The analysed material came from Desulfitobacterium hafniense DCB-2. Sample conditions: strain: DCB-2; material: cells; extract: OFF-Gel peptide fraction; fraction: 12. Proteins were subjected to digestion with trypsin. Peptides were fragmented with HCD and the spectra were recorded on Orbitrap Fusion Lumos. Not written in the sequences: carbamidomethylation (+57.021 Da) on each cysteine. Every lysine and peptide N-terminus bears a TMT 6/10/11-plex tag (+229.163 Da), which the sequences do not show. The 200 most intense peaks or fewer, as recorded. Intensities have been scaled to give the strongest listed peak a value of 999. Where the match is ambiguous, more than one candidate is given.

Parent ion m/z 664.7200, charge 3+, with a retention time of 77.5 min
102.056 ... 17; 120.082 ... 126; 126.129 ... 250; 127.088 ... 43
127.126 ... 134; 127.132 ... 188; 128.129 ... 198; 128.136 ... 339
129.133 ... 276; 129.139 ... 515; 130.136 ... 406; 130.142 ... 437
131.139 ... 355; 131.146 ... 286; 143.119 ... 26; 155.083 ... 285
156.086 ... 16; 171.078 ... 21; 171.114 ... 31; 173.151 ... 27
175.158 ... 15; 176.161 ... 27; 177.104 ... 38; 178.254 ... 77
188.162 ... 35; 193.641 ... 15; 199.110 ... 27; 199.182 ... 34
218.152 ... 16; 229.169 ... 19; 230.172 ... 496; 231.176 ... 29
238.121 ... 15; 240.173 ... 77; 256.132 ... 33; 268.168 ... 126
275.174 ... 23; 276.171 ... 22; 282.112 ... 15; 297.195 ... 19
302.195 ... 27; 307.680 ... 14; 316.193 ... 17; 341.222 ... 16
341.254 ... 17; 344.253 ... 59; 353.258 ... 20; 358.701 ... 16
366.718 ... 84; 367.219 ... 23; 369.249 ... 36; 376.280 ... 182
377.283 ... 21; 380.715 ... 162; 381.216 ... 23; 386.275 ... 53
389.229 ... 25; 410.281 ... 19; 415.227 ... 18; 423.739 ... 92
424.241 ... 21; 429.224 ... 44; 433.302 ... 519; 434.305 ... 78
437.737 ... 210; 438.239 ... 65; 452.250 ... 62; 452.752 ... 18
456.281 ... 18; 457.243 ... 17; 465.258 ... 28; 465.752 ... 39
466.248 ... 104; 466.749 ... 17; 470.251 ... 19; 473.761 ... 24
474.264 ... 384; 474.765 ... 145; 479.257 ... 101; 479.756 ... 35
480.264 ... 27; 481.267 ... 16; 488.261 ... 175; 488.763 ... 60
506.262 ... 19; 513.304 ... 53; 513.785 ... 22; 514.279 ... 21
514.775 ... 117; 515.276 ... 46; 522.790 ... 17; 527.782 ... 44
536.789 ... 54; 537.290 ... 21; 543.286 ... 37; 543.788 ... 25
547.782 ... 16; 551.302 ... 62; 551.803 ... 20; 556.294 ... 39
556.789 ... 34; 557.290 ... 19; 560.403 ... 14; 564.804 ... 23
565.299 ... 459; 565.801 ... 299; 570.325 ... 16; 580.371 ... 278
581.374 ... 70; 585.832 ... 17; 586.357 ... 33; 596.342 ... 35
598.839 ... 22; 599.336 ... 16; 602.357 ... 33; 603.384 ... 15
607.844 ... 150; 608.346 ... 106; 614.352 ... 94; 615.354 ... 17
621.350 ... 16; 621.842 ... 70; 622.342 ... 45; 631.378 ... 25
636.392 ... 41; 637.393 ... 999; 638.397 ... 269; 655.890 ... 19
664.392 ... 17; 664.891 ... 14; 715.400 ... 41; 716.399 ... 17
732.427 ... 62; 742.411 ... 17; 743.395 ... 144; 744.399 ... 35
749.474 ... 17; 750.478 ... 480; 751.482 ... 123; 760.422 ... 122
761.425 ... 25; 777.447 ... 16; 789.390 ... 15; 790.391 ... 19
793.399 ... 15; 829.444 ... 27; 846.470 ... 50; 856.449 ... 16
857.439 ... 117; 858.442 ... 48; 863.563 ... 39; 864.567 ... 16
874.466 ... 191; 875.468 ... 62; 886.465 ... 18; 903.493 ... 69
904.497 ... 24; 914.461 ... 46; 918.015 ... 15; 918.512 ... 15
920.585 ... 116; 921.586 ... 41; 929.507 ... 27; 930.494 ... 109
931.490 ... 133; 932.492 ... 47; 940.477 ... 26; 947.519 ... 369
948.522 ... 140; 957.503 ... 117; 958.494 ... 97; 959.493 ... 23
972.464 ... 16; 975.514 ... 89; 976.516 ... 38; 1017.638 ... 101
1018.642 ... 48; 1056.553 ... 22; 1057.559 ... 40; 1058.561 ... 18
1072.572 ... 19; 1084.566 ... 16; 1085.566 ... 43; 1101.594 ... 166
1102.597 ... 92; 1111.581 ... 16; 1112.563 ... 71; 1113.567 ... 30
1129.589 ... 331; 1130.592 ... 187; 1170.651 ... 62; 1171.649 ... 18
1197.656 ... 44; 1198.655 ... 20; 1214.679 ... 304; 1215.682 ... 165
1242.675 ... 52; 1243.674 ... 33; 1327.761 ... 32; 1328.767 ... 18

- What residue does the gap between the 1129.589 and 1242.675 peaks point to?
  The difference is 113.086, which corresponds to leucine or isoleucine (L/I), residue mass 113.084.

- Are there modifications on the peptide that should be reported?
  No modifications to list.

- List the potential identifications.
  RSGTENTPGIIGFGK (0.99)

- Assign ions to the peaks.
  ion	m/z
y4	637.393
y2	433.302
reporter	129.139
cleaved tag	230.172
y5	750.478
b9^2	565.299
reporter	130.142
reporter	130.136
a7	947.519
reporter	131.139
reporter	128.136
b9	1129.589
a10	1214.679
b9^2 iso1	565.801
reporter	131.146
int. PG	155.083
y3	580.371
reporter	129.133
y4 iso1	638.397
reporter	126.129
b6^2	437.737
reporter	128.129
b6	874.466
reporter	127.132
b9 iso1	1130.592
y1	376.280
b7^2	488.261
a9	1101.594
a10 iso1	1215.682
b5^2	380.715
b5-NH3	743.395
a7 iso1	948.522
reporter	127.126
F immonium	120.082
int. PGI	268.168
y5 iso1	751.482
b5	760.422
b7-H2O	957.503
b6-NH3	857.439
y7	920.585
y8	1017.638
b7-H2O^2	479.257
b7-NH3	958.494
b4-NH3	614.352
a9 iso1	1102.597
b7	975.514
y2 iso1	434.305
b9-NH3	1112.563
y3 iso1	581.374
b10^2	621.842
b6^2 iso1	438.239
b6 iso1	875.468
a5	732.427
b7^2 iso1	488.763
b8^2	536.789
b1	386.275
b3-NH3	513.304
b10	1242.675
a6	846.470
b6-NH3 iso1	858.442
y8 iso1	1018.642
b10^2 iso1	622.342
b8-H2O^2	527.782
b6-NH3^2	429.224
int. PG-CO	127.088
y7 iso1	921.586
y6	863.563
b9-H2O^2	556.294
b7 iso1	976.516
b5-NH3 iso1	744.399
b7-H2O^2 iso1	479.756
b10 iso1	1243.674
int. TPG	256.132
int. GI	171.114
b9-NH3 iso1	1113.567
cleaved tag iso1	231.176
int. TP	199.110
int. GI-CO	143.119
b4	631.378
b5 iso1	761.425
b5^2 iso1	381.216
b7-NH3 iso1	959.493
y1 iso1	377.283
b8^2 iso1	537.290
b8	1072.572
b2-NH3	456.281
E immonium	102.056
b4-NH3 iso1	615.354
b5-H2O	742.411
b4^2	316.193
int. GIIG	341.222
int. PG iso1	156.086
y6 iso1	864.567
b6-H2O	856.449
b9-H2O	1111.581
b1^2	193.641
a4	603.384
int. TPG-H2O	238.121
b4-NH3^2	307.680

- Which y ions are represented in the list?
  y1, y2, y3, y4, y5, y6, y7 and y8.

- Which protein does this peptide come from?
  Cysteine desulfurase IscS (iscS, B8FQR1), residues 234 to 248.

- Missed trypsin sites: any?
  The peptide has 1, after R1.